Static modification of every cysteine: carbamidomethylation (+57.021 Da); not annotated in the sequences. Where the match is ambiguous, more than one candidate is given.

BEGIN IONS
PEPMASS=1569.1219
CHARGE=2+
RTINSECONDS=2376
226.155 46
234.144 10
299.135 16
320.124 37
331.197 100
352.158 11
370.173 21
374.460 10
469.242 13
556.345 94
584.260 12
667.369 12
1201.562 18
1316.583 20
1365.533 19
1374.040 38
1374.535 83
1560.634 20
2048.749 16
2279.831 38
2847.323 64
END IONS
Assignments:
- 226.155: internal PK
- 234.144: y2
- 299.135: internal PNS
- 320.124: b3
- 331.197: y3
- 370.173: internal APNS
- 469.242: internal PNSAV
- 556.345: y5
- 1201.562: y10
- 1316.583: y11
- 1365.533: y24-NH3++
- 1374.040: y24++
- 1374.535: y24++ 13C
What it could be: {"DGFAPNSAVDDEDDEEDDEEEEEPKPSK": "90%"}
Theoretical neutral mass: 3136.2276 Da; Error: +0.5 ppm; Matched intensity: 74%; Backbone bonds with an ion: 7 of 27; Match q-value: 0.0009; Observed mass: 3136.229 Da; Residues whose order the peaks leave open: D1-F3, P5-D17, P24-K25, S27-K28

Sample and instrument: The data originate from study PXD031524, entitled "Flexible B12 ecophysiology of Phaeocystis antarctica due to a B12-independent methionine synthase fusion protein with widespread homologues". Taxonomy: Phaeocystis antarctica. Tryptic digests of culture proteins; trap and C18 reverse-phase nano-LC (140 min gradient) on a Q Exactive Orbitrap, data-dependent top-10 MS2, label-free. Proteins were cut into peptides with trypsin. Analysis was carried out on Q Exactive.